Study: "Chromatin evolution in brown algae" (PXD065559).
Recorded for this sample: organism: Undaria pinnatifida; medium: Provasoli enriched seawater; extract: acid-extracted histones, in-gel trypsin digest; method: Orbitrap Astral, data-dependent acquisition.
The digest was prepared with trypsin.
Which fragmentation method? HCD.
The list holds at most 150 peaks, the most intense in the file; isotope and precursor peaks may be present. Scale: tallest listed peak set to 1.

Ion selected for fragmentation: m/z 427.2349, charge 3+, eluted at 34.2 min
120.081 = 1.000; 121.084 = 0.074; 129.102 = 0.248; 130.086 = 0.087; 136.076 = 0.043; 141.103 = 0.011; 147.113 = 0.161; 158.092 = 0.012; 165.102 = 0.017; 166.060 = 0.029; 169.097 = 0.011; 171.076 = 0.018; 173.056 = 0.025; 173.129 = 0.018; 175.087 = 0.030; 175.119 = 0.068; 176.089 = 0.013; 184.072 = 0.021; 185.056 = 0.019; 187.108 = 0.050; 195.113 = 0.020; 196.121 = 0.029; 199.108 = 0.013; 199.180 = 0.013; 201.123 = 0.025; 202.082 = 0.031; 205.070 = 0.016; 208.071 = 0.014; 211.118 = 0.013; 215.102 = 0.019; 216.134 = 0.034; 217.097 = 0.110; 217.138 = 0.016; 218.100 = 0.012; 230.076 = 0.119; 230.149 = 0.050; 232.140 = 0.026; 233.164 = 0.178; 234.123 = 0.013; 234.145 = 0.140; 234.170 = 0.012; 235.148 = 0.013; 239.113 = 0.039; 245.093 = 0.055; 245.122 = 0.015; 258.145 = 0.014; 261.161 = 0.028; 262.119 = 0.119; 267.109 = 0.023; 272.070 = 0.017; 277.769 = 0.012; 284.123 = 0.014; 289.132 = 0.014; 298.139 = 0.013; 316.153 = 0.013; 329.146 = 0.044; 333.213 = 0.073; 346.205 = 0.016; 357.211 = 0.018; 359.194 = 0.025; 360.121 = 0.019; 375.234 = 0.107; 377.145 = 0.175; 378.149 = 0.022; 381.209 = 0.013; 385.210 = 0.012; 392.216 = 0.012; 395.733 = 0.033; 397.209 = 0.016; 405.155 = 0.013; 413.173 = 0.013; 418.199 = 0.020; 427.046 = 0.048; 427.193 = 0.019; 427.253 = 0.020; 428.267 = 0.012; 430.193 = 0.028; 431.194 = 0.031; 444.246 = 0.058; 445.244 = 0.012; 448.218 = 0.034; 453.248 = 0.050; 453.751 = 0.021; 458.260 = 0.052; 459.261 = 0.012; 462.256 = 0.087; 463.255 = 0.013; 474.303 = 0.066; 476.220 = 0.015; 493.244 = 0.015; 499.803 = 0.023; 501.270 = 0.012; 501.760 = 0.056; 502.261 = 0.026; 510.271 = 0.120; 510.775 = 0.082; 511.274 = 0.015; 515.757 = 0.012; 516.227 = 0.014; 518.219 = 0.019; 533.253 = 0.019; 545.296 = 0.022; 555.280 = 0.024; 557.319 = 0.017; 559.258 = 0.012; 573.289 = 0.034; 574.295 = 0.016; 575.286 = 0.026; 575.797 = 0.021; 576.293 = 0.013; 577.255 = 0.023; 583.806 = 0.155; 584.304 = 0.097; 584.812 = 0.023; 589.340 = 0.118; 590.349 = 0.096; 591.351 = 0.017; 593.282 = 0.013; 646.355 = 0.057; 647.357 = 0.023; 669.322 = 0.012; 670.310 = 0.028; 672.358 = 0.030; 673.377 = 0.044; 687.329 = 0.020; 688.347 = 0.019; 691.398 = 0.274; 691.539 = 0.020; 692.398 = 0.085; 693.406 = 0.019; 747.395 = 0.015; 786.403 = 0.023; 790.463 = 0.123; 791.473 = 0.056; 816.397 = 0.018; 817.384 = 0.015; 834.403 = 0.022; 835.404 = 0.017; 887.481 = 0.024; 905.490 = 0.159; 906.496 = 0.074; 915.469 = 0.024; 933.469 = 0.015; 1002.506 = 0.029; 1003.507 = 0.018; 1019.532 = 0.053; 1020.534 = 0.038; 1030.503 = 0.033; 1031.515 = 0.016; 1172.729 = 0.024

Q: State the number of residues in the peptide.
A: Number of residues: 11.

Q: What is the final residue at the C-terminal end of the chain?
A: Lysine, i.e. K.

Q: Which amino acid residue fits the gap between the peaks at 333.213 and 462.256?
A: With a residue mass of 129.043, glutamate (E) matches the gap of 129.043.

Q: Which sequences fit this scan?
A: IFNDVTKEVSK
ID confidence: secure

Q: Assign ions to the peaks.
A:
y1 147.113
y2 234.145
y3 333.213
y4 462.256
y6 691.398
y6^2 346.205
y7 790.463
y7^2 395.733
y8 905.490
y8^2 453.248
y9 1019.532
y9^2 510.271
y10^2 583.806
b2 261.161
y1-18 129.102
y1-17 130.086
y2-18 216.134
y4-18 444.246
y6-18 673.377
y8-18 887.481
y9-17 1002.506
y9-18^2 501.270
y9-17^2 501.760
y10-17^2 575.286
a2 233.164
int. VS-18 169.097
int. VT-28 173.129
int. VS 187.108
int. VT 201.123
int. ND-28 202.082
int. DV 215.102
int. ND 230.076
int. TK 230.149
int. FN-28 234.123
int. KE 258.145
int. FN 262.119
int. NDV 329.146
int. KEV 357.211
int. TKE 359.194
int. FND 377.145
int. NDVT 430.193
int. VTKE 458.260
immonium F 120.081
immonium F 13C 121.084
y2 13C 235.148
int. FND 13C 378.149
y8^2 13C 453.751
int. VTKE 13C 459.261
y4 13C 463.255
y9-17^2 13C 502.261
y9^2 13C 510.775
y9^2 13C2 511.274
y10^2 13C 584.304
y6 13C 692.398
y6 13C2 693.406
y7 13C 791.473
y8 13C 906.496
y9-17 13C 1003.507
y9 13C 1020.534

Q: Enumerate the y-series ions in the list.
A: y1, y2, y3, y4, y6, y7, y8, y9 and y10.

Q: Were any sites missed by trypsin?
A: It contains 1, located after K7.